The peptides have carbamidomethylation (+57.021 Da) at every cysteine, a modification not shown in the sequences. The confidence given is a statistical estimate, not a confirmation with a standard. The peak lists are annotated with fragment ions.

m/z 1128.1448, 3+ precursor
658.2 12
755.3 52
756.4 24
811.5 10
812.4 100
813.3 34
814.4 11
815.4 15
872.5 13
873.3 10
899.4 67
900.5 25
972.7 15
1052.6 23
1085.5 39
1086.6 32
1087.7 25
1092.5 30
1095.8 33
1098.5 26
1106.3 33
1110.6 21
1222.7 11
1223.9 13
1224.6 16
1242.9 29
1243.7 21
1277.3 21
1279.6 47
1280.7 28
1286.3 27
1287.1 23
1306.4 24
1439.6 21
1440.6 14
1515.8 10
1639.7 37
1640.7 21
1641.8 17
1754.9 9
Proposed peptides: no confident match

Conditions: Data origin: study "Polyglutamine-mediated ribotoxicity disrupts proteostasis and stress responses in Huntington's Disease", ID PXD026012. Organisms in this study: Homo sapiens and Mus musculus. Digested with trypsin. The fragment scans are low resolution (about ±0.5 m/z).